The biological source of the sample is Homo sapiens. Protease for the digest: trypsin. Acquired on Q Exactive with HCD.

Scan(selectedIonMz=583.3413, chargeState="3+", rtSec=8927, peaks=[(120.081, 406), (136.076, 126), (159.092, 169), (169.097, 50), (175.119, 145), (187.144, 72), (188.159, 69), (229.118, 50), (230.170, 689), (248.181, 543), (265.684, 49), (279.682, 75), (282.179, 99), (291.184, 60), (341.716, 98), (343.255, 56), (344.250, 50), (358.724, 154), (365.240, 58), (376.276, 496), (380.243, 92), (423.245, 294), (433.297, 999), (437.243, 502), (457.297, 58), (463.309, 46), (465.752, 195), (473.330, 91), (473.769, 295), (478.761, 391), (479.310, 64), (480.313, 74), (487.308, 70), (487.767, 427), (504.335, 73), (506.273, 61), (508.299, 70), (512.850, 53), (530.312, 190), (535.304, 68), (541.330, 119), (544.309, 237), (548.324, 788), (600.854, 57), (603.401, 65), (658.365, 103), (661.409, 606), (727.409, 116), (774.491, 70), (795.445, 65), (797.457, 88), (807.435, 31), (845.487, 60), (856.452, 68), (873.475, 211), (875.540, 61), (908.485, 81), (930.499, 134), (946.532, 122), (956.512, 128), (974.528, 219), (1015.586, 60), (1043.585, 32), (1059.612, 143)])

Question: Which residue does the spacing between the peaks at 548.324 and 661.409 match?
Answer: The gap is 113.085, which matches leucine or isoleucine (L/I), residue mass 113.084.

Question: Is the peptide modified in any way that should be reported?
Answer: Yes, a TMT 6/10/11-plex tag on the N-terminus and a TMT 6/10/11-plex tag on K11.

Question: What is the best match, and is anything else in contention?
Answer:
* [TMT6plex]-RATWETILDGK[TMT6plex]: 99%

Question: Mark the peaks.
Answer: 159.092 = Imm-W; 229.118 = int. LD; 230.170 = cleaved tag; 279.682 = b3^2+; 376.276 = y1; 433.297 = y2; 437.243 = b5^2+; 478.761 = b6-18^2+; 487.767 = b6^2+; 530.312 = y3-18; 535.304 = b7-18^2+; 541.330 = b3-17; 544.309 = b7^2+; 548.324 = y3; 600.854 = b8^2+; 658.365 = b9^2+; 661.409 = y4; 727.409 = b4-17; 774.491 = y5; 845.487 = a5; 856.452 = b5-17; 873.475 = b5; 875.540 = y6; 946.532 = a6; 956.512 = b6-18; 974.528 = b6

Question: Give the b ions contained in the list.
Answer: b3, b5, b6, b7, b8 and b9.

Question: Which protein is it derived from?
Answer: Polycomb protein SUZ12 (SUZ12, Q15022), residues 331 to 341.

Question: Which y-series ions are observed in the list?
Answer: y1, y2, y3, y4, y5 and y6.

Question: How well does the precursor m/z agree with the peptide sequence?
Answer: Theoretical m/z = 583.3417, thus error = -0.8 ppm.